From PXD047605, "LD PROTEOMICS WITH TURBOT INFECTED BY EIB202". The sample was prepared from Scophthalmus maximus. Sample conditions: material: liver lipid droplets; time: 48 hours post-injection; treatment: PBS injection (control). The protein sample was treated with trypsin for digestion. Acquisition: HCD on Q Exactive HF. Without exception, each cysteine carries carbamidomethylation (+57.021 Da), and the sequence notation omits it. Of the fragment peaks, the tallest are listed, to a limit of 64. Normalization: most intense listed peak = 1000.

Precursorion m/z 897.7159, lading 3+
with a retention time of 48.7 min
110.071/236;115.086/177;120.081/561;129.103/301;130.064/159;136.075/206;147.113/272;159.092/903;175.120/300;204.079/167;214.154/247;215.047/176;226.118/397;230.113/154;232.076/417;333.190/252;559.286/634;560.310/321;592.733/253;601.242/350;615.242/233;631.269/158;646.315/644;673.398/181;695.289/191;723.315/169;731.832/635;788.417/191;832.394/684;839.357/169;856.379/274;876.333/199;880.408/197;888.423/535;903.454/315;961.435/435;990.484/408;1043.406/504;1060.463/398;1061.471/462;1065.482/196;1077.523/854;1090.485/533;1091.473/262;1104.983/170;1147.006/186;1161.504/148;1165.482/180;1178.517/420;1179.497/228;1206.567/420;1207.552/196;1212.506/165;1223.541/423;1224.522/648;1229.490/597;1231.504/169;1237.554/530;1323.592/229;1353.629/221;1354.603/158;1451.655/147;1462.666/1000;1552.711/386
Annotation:
mz,ion
175.120,y1 +R
333.190,y3 +AS
559.286,y5 +PE
646.315,y6 +S
832.394,y7 +W
961.435,y8 +E
1090.485,y9 +E
1237.554,y10 +F
1462.666,y12 +PQ
731.832,y12^2
695.289,b7
1043.406,b10 +SM[Oxidation]N
1229.490,b11 +W
615.242,b11^2
723.315,y12-NH3^2
1161.504,y20-NH3^2
1165.482,b11-CH4SO
226.118,int(PQ)
110.071,imm H
120.081,imm F
159.092,imm W
Putative peptide: NTHGPGMSM[Oxidation]NWPQFEEWSPEASR, probability 0.80 / NTHGPGM[Oxidation]SMNWPQFEEWSPEASR, probability 0.20